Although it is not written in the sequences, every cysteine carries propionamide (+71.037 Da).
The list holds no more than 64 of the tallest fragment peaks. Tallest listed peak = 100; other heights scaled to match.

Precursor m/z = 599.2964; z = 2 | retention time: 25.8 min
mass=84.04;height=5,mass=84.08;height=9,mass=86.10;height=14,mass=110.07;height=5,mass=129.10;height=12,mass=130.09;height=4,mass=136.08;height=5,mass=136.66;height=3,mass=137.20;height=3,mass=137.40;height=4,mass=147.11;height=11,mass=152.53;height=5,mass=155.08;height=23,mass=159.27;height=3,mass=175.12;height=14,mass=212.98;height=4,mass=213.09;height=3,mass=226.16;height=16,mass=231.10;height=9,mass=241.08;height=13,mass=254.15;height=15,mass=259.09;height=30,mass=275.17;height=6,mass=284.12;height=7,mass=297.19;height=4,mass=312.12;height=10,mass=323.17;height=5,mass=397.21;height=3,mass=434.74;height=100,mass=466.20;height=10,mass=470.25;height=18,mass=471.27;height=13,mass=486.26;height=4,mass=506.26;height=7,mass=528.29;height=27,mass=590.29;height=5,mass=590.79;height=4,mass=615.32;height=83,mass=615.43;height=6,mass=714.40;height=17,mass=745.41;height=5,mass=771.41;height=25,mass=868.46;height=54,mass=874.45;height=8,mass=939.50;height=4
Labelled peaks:
- 84.04: imm(E-H2O)
- 155.08: internal-PG
- 175.12: y1
- 231.10: a2
- 241.08: b2-H2O
- 254.15: internal-PGV
- 259.09: b2
- 312.12: b3-H2O
- 434.74: y10++
- 466.20: b5-H2O
- 470.25: y11++
- 471.27: y5
- 528.29: y6
- 590.29: parent-H2O++
- 590.79: parent-NH3++
- 615.32: y7
- 771.41: y9
- 868.46: y10
- 939.50: y11
Proposed sequence: EEAPGVSGPAGAR
Probability: 99%
PTMs: none; Formula: C49H80N16O19; Monoisotopic mass: 1196.5786 Da; Precursor mass error: -0.3 ppm; Intensity explained: 73%; Bonds covered: 7 of 12; Protein match: Thyroid receptor-interacting protein 6 (TRIP6, Q3SX26); Location: 231-243

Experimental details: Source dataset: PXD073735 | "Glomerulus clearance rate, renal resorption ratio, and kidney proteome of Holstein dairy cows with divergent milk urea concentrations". The biological source of the sample is Bos taurus. Enzyme: trypsin. Instrument of acquisition: Q Exactive HF.